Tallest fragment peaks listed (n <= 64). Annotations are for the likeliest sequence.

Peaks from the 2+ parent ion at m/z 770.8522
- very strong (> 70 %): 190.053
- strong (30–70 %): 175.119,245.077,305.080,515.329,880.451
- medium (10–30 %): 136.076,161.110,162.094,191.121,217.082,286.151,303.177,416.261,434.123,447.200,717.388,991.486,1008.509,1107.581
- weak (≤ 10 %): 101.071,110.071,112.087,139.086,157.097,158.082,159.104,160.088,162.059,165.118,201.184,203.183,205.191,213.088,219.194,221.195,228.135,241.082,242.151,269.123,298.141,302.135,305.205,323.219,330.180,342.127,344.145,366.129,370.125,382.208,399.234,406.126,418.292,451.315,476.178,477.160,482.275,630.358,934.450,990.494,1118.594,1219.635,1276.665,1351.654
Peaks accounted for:
  175.119 y1 +R
  303.177 y2 +Q
  416.261 y3 +L
  515.329 y4 +V
  630.358 y5 +D
  717.388 y6 +S
  880.451 y7 +Y
  1008.509 y8 +Q
  1107.581 y9 +V
  1351.654 y11 +DE
  190.053 b1 +(ac)-M(ox)
  305.080 b2 +D
  434.123 b3 +E
  286.151 y2-NH3
  399.234 y3-NH3
  990.494 y8-H2O
  991.486 y8-NH3
  241.082 b2-CH4SO
  370.125 b3-CH4SO
  162.059 a1
  406.126 a3
  217.082 int. DE-CO
  228.135 int. VQ
  242.151 int. LQ
  245.077 int. DE
  302.135 int. SDV
  344.145 int. DEV
  366.129 int. YSD
  101.071 immonium Q
  112.087 immonium R-NH3
  136.076 immonium Y
Candidate: (ac)-M(ox)DEVQYSDVLQR [99%]
Elemental formula: C64H101N17O25S; Precursor mass error: +1.5 ppm; Bond coverage: 11 of 11; Precursor neutral mass: 1539.690 Da; Order taken from the database: none

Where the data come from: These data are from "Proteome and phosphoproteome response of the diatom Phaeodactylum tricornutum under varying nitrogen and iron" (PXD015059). Material from Phaeodactylum tricornutum was analysed. Recorded for this sample: material: cells. The peptides come from proteins digested with trypsin. Spectra were acquired on LTQ Orbitrap Velos.